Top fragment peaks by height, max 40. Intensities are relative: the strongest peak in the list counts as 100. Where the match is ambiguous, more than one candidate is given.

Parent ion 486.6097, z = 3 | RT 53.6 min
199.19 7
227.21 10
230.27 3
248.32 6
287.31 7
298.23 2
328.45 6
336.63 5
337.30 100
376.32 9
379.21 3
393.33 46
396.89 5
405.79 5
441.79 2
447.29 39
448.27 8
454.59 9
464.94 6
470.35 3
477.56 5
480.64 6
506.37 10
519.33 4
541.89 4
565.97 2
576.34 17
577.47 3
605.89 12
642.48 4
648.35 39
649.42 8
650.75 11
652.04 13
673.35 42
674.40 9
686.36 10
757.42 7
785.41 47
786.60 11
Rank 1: (+229.16)-AFAEHPEAK(+229.16), secure, 99%
Precursor mass error: -0.5 ppm | Cleavages seen: 6 of 8 | Protein match: Methionine gamma-lyase (PAPYR_5066, A0ABQ8UQM8) | Residues the ladder does not order: A1-A3
Identified fragments:
337.30: y4^2
376.32: y1
393.33: b5^2
405.79: y5^2
447.29: y2
470.35: y6^2
506.37: b7^2
519.33: b3
541.89: b8^2
576.34: y3
577.47: y3+i
648.35: b4
649.42: b4+i
673.35: y4
674.40: y4+i
785.41: b5
786.60: b5+i

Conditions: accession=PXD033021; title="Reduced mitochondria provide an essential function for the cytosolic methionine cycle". Sampled organism(s): Paratrimastix pyriformis. Conditions of this sample: material: cells; tmt channels: differential centrifugation subcellular fractions (LOPIT). enzyme=trypsin. Spectra were acquired by CID fragmentation; the instrument was Orbitrap Fusion. Fragments were measured at unit resolution, so match them within 0.5 m/z.